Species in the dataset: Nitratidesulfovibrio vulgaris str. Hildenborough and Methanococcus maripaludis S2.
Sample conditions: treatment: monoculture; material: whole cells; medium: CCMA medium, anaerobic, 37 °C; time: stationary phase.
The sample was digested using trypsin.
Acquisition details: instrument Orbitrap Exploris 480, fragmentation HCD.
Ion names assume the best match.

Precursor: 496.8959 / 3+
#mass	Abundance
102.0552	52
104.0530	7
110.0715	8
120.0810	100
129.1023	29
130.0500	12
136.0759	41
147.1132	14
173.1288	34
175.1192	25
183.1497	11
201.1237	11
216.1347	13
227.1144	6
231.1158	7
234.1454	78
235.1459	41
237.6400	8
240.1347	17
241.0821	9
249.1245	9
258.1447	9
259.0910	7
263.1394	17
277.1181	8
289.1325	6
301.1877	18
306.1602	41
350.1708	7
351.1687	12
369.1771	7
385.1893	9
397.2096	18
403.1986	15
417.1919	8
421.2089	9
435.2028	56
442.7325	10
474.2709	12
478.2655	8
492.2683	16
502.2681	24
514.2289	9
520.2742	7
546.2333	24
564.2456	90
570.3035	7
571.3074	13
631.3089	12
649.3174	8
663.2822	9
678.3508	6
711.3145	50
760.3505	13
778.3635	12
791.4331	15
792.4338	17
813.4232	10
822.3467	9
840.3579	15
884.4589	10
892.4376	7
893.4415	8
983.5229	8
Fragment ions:
102.0552 → a1
104.0530 → imm. M
120.0810 → imm. F
136.0759 → imm. Y
175.1192 → y1
235.1459 → internal YV-CO
240.1347 → b2-H2O
241.0821 → internal EE-H2O
249.1245 → internal EF-CO
258.1447 → b2
259.0910 → internal EE
263.1394 → internal YV
277.1181 → internal EF
289.1325 → y2-NH3
306.1602 → y2
403.1986 → b3-H2O
417.1919 → y3-H2O
421.2089 → b3
435.2028 → y3
502.2681 → b4-H2O
520.2742 → b4
546.2333 → y4-H2O
564.2456 → y4
631.3089 → b5-H2O
649.3174 → b5
711.3145 → y5
760.3505 → b6-H2O
778.3635 → b6
822.3467 → y6-H2O
840.3579 → y6
Putative IDs:
  EKYVEEFEEMR: 99%
Mods: none
Calculated mass: 1487.6602 Da
Organism: Methanococcus maripaludis
Neutral mass: 1487.666 Da
Residues whose order the peaks leave open: E1-K2